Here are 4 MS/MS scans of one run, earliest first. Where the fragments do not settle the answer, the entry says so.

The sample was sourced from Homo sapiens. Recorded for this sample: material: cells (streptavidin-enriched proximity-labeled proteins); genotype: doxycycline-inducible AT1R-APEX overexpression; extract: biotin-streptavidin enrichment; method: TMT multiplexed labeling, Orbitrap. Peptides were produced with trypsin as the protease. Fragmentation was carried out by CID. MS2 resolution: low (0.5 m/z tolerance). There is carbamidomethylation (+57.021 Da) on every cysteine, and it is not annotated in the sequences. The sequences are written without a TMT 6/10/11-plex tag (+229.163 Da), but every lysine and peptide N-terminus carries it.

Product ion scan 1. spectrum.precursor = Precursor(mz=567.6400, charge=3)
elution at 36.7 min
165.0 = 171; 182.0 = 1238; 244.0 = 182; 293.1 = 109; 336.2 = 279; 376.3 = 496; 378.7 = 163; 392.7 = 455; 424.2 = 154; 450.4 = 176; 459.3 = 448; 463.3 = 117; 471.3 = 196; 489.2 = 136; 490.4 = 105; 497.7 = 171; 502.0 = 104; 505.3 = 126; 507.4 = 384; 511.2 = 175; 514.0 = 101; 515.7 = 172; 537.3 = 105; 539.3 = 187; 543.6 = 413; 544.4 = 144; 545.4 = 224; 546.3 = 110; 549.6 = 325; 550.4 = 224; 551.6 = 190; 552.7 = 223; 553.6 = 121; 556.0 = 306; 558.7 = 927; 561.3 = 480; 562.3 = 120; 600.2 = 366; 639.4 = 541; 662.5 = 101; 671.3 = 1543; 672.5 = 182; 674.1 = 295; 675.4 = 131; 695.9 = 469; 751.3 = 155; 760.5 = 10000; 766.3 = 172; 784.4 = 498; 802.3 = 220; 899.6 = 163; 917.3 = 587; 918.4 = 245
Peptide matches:
1. QLEAIDQLHLEY, probability 99%
PTMs: only the fixed ones | Calculated mass: 1699.8984 Da | Bonds covered: 8 of 11
Labelled peaks: 182.0 y1, 459.3 y7²⁺, 561.3 y4, 562.3 y4+i, 600.2 b3, 639.4 b9²⁺, 671.3 b4, 672.5 b4+i, 695.9 b10²⁺, 760.5 b11²⁺, 784.4 b5, 802.3 y6, 917.3 y7, 918.4 y7+i

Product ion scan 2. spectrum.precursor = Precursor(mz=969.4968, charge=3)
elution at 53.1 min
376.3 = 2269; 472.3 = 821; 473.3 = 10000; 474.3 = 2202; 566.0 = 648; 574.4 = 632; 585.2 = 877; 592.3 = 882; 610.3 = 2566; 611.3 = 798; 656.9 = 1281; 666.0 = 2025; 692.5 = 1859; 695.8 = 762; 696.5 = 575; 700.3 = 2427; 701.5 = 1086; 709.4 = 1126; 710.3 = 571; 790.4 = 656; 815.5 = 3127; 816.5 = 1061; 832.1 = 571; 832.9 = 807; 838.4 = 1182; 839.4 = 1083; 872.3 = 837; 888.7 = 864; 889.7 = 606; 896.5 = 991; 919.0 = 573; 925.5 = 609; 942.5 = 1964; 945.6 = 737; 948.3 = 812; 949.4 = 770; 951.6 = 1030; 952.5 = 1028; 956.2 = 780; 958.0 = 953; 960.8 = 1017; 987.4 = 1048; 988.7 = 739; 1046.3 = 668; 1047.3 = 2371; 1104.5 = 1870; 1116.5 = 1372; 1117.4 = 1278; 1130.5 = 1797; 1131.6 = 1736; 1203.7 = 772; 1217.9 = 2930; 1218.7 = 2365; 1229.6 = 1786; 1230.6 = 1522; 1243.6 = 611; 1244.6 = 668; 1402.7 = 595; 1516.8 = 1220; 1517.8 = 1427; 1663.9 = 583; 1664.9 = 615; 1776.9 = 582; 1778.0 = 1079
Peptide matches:
1. IEIDN(deam)GDELTADFLYEEVHPK, probability 98%
PTMs: deamidation on N5 | Calculated mass: 2905.4639 Da | Bonds covered: 17 of 20
Labelled peaks: 376.3 y1, 472.3 b2, 473.3 y2, 474.3 y2+i, 566.0 y7²⁺, 585.2 b3, 592.3 y3-H2O, 610.3 y3, 611.3 y3+i, 656.9 b10-H2O²⁺, 666.0 b10²⁺, 695.8 y9²⁺, 700.3 b4, 709.4 y4, 710.3 y4+i, 815.5 b5, 816.5 b5+i, 838.4 y5, 872.3 b6, 888.7 b14²⁺, 951.6 y14-H2O²⁺, 960.8 y14²⁺, 987.4 b7, 1104.5 y17²⁺, 1116.5 b8, 1130.5 y7, 1217.9 y19²⁺ or b19²⁺, 1229.6 b9, 1230.6 b9+i, 1243.6 y8, 1516.8 b12, 1517.8 b12+i, 1663.9 b13, 1664.9 b13+i, 1776.9 b14

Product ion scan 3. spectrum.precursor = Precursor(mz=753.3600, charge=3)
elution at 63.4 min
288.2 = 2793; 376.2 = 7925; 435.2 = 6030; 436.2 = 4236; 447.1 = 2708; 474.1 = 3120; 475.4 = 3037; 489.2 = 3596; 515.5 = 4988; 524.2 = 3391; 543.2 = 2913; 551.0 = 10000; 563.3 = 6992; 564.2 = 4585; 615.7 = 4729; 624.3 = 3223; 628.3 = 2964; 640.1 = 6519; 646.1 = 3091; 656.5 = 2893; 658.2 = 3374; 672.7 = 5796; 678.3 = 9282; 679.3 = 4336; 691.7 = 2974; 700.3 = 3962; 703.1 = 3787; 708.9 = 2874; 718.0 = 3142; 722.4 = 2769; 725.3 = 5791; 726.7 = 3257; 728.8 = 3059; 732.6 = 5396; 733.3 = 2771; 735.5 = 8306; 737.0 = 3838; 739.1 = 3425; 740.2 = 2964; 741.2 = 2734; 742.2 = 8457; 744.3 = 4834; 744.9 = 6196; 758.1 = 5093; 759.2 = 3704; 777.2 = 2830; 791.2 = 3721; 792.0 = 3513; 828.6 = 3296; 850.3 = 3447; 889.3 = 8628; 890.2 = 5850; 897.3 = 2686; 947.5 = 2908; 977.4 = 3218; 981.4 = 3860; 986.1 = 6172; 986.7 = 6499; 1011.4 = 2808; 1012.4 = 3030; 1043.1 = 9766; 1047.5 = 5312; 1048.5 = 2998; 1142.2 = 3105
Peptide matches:
1. GQN(deam)DLMGTAEDFADQFLR, probability 70%
2. GQ(deam)NDLMGTAEDFADQFLR, probability 25%
Labelled peaks, taking the likeliest candidate: 288.2 y2, 435.2 y3, 563.3 y4, 624.3 b10²⁺, 628.3 b4-NH3, 656.5 y11²⁺, 678.3 y5, 679.3 y5+i, 791.2 b13²⁺, 889.3 b6, 890.2 b6+i, 986.7 y17²⁺, 1011.4 y8, 1047.5 b8, 1048.5 b8+i

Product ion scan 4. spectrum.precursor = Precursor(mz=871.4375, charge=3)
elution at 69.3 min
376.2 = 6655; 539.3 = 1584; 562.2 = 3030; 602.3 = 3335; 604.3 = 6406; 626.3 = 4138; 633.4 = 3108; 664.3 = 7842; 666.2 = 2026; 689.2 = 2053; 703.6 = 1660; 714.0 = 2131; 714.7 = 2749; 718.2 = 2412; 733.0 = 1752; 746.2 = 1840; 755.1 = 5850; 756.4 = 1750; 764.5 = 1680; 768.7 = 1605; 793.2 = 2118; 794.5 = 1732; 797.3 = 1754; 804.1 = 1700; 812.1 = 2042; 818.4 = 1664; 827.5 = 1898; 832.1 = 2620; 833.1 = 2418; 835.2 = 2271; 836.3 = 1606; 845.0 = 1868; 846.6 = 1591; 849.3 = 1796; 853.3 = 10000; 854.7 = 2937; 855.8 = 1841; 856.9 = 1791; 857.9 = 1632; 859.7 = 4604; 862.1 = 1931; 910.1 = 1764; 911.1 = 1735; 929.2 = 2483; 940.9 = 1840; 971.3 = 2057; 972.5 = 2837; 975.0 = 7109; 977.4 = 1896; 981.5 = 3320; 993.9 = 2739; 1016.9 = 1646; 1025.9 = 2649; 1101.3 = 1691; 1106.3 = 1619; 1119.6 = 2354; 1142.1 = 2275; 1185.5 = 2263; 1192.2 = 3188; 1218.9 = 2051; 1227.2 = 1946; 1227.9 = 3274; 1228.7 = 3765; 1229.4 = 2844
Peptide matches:
1. TAFDEAIAELDTLSEESYK plus a sodium ion in place of a proton (+21.982 Da), site not determined, probability 90%
Labelled peaks: 376.2 y1, 539.3 y2, 604.3 y8²⁺, 626.3 y3, 664.3 b4, 703.6 b11²⁺, 793.2 b5, 818.4 y12²⁺, 975.0 y15²⁺, 977.4 b7, 993.9 b16²⁺, 1106.3 y17²⁺ or y7